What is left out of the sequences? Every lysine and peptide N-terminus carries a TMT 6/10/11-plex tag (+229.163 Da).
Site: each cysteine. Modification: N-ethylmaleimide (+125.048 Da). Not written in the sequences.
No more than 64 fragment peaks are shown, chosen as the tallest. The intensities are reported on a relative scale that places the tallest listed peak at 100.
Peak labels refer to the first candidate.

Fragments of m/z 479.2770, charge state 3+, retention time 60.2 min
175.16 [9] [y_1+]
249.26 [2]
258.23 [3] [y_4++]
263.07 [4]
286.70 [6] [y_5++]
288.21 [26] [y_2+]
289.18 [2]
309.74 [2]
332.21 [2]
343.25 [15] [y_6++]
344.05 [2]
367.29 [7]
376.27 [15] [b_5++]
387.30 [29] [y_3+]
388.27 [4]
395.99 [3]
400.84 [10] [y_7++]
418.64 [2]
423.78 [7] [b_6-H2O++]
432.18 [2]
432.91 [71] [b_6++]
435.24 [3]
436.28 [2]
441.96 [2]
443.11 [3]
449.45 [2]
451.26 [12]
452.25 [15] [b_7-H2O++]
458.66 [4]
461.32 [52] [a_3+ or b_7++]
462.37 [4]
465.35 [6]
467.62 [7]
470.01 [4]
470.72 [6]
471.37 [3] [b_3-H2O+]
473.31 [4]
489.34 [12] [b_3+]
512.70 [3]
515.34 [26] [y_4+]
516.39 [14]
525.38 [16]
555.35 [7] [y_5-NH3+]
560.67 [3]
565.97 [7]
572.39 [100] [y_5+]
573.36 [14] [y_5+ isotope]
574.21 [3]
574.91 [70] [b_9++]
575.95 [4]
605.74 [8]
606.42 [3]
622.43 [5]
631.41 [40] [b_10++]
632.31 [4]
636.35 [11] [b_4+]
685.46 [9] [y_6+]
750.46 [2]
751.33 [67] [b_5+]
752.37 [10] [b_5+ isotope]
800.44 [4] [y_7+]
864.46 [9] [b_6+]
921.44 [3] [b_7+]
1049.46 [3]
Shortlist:
1. TGTFDLGQVIR	very high, 99%
Molecular formula: C61[13C]4H107N16[15N]O19; Mass error: +4.0 ppm; Cleavages seen: 8 of 10; Measured neutral mass: 1434.809 Da

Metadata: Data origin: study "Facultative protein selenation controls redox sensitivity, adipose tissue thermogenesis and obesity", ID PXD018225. Sample source (organism): Mus musculus. Cleavage enzyme: trypsin. Acquisition: CID on LTQ Orbitrap Velos. Expect fragment mass errors of up to 0.5 m/z.